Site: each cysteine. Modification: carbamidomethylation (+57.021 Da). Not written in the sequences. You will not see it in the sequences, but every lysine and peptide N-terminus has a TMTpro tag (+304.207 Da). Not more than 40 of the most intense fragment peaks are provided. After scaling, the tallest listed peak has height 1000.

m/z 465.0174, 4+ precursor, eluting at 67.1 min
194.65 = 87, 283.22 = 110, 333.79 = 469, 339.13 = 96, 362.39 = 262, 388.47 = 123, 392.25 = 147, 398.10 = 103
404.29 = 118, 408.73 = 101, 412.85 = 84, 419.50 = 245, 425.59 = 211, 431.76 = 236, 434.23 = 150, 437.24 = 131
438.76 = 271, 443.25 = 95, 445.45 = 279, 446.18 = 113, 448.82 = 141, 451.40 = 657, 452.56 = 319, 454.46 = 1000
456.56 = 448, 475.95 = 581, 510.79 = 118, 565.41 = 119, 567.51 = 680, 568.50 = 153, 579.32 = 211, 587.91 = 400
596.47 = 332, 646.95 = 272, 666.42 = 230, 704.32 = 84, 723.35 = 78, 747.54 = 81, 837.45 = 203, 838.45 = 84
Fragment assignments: 451.40 y1+ +K, 565.41 y2+ +N, 283.22 y2++, 454.46 y6++, 510.79 y7++ +L, 596.47 y9++ +GN, 404.29 b1+ +V, 567.51 b2+ +Y, 666.42 b3+ +V, 333.79 b3++, 723.35 b4+ +G, 837.45 b5+ +N, 475.95 b6++ +L, 646.95 b10++, 704.32 b11++ +N, 434.23 y1-NH3+, 568.50 b2+ isotope, 838.45 b5+ isotope
Candidate sequences:
1. VYVGNLGNNGNK (99%)
Modifications: only the fixed ones | Share of listed intensity explained: 57% | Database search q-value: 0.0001 | Organism: Mus musculus

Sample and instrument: The sample analysed here came from Mus musculus. Conditions of this sample: material: retina; mixed conditions: nine mouse strains at 4, 12 and 18 months, both sexes, plus pooled carrier channel. The sample was digested using trypsin. Fragmentation: CID; instrument: Orbitrap Eclipse. MS2 resolution: low (0.5 m/z tolerance).